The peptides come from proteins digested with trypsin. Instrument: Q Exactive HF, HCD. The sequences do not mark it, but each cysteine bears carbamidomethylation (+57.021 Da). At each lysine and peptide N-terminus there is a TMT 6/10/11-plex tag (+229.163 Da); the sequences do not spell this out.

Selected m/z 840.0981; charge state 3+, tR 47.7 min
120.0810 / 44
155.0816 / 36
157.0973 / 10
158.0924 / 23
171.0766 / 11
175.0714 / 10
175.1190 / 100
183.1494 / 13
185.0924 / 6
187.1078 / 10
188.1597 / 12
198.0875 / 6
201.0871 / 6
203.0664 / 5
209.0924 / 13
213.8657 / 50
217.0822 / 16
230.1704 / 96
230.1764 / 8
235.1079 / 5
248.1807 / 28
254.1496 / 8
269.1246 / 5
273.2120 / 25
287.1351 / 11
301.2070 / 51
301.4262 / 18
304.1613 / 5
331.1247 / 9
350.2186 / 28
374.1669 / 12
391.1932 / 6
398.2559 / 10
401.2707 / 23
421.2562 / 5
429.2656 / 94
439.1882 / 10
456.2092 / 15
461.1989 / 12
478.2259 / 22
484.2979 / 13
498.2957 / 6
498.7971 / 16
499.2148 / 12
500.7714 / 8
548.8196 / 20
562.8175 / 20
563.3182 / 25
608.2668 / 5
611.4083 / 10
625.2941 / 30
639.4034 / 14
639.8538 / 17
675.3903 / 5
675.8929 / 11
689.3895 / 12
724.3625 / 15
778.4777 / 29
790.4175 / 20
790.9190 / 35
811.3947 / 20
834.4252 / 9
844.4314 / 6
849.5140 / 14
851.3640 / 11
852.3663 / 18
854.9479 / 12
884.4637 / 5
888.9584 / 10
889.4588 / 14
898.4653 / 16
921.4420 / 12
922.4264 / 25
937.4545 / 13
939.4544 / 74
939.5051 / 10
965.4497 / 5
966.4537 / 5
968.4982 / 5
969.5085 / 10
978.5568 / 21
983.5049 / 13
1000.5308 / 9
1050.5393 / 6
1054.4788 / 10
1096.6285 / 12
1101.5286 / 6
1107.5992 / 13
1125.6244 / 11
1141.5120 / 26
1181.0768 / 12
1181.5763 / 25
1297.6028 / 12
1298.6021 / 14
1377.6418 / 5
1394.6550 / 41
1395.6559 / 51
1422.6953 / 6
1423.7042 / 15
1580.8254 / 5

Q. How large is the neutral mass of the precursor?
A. 2517.272 Da, i.e. (m/z − 1.00728) × 3.

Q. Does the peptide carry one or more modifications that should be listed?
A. Nope.

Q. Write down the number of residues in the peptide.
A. The peptide is 21 residues long.

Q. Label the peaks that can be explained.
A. 175.1190 y1, 304.1613 y2, 391.1932 y3, 478.2259 y4, 625.2941 y5, 724.3625 y6, 811.3947 y7, 939.4544 y8, 1054.4788 y9, 1141.5120 y10, 1297.6028 y12, 1394.6550 y13, 301.2070 b1, 429.2656 b2, 639.4034 b4, 398.2559 b5++, 498.2957 b7++, 562.8175 b8++, 639.8538 b10++, 689.3895 b11++, 790.4175 b13++, 158.0924 y1-NH3, 287.1351 y2-NH3, 374.1669 y3-NH3, 461.1989 y4-NH3, 608.2668 y5-NH3, 921.4420 y8-H2O, 922.4264 y8-NH3, 778.4777 b5-NH3, 849.5140 b6-NH3, 978.5568 b7-NH3, 1107.5992 b8-NH3, 888.9584 b15-H2O++, 273.2120 a1, 401.2707 a2, 611.4083 a4, 834.4252 prec-NH3+++, 155.0816 internal PG, 157.0973 internal GV, 175.0714 internal SS, 187.1078 internal VS, 201.0871 internal AE, 203.0664 internal SD, 217.0822 internal SE, 235.1079 internal FS, 254.1496 internal PGV, 331.1247 internal SDQ, 456.2092 internal PGVSD, 120.0810 immonium F, 230.1704 tag ion, 563.3182 b8++ isotope, 790.9190 b13++ isotope, 889.4588 b15-H2O++ isotope, 1298.6021 y12 isotope, 1395.6559 y13 isotope

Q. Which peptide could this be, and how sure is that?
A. AQPLRAEEPGVSDQSVFSSER (near certain)